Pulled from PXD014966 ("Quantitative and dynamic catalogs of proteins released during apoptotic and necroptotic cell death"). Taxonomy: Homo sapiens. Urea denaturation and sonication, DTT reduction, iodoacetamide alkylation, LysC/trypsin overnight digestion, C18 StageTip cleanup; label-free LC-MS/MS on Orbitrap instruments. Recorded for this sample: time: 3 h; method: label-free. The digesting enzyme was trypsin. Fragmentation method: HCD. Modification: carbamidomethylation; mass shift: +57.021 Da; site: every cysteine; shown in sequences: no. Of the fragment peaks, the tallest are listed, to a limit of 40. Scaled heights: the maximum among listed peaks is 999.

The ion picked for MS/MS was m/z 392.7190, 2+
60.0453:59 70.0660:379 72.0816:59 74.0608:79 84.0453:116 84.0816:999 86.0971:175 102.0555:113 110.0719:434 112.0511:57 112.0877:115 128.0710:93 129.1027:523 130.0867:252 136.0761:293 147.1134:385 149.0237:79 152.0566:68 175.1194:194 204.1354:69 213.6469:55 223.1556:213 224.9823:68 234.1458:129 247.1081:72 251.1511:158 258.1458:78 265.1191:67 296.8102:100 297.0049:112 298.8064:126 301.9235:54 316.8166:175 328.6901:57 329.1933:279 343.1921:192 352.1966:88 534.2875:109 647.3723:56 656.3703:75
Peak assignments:
- imm S, 60.05
- imm T, 74.06
- imm Q-NH3, 84.05
- imm K-NH3, 84.08
- imm L/I, 86.10
- imm H, 110.07
- y1-H2O, 129.10
- y1-NH3, 130.09
- y1, 147.11
- a2, 223.16
- y2, 234.15
- b2, 251.15
- y5, 534.29
- y6, 647.37
Putative peptide: HIAQTSK
Reliability: very high, 98%
Modified residues: none
Chemical formula: C33H57N11O11
Explained intensity: 54%
Backbone bonds with an ion: 4 of 6
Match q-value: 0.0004
Source protein: Thyroid receptor-interacting protein 11 (TRIP11, Q15643)
Measured neutral mass: 783.423 Da